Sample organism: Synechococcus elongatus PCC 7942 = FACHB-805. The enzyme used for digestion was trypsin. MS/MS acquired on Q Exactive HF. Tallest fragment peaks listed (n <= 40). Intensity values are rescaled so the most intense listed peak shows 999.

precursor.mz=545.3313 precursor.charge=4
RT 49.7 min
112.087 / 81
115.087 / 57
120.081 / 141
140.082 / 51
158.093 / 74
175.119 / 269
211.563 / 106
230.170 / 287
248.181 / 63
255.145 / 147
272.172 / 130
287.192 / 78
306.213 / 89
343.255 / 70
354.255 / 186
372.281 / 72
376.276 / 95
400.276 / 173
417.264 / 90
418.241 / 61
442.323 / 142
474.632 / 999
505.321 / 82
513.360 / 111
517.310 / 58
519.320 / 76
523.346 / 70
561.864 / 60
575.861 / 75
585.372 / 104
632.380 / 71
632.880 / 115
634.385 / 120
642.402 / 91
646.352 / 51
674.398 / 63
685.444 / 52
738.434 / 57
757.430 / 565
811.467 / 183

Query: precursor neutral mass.
Multiplying (m/z − 1.00728) by 4 gives a neutral mass of 2177.296 Da.

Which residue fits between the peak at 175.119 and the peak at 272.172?
For a gap of 97.053, the match is proline (P), with residue mass 97.053.

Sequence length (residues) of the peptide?
15 residues.

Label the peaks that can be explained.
{"Imm-R-NH3": 112.087, "y1-NH3": 158.093, "y1": 175.119, "tag ion": 230.170, "y2-NH3": 255.145, "y2": 272.172, "b1": 287.192, "a2": 372.281, "b2": 400.276, "y10^3+": 474.632, "b3": 513.360, "y5": 585.372, "b4": 642.402, "b5": 757.430, "y7": 811.467}

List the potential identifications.
(tmt)-GILEDPK(tmt)RPESLIPR (99%)

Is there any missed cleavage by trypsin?
Yes, 1; the enzyme did not cut after K7.

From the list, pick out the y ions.
y1, y2, y5, y7 and y10.